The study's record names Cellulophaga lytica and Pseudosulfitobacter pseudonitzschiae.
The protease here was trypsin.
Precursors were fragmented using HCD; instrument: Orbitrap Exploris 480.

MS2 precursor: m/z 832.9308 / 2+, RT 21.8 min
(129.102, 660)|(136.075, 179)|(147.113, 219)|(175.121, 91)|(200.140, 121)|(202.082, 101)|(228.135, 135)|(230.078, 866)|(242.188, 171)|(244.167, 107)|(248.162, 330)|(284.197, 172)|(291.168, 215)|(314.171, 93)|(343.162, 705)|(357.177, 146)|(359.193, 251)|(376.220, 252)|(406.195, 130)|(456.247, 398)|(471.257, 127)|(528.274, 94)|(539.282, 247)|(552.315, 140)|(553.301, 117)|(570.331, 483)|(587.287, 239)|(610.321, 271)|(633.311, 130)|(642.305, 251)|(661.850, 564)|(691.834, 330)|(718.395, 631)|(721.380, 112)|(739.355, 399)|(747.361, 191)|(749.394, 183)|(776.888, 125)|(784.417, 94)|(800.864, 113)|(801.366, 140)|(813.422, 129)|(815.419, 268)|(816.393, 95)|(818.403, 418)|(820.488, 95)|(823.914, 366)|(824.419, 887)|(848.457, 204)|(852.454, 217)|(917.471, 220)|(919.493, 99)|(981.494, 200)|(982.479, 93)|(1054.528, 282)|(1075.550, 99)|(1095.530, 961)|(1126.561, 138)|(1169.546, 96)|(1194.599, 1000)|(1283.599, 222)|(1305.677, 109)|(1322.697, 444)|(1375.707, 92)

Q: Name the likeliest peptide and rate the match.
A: NDIKVNEIEAYQTK, near certain, 99%

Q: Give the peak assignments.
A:
129.102 y1-H2O
136.075 immonium Y
147.113 y1
202.082 a2
230.078 b2
242.188 IK internal
248.162 y2
314.171 IEA internal
343.162 b3
357.177 NEI internal
359.193 y3-NH3
376.220 y3
456.247 VNEI internal
471.257 b4
528.274 b9^2
539.282 y4
552.315 b5-H2O
553.301 b5-NH3
570.331 b5
610.321 y5
661.850 y11^2
718.395 y12^2
739.355 y6
813.422 b7
823.914 parent-H2O^2
824.419 parent-NH3^2
852.454 y7
981.494 y8
1095.530 y9
1126.561 b10
1194.599 y10
1305.677 y11-NH3
1322.697 y11

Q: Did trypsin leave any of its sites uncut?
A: 1, namely after K4.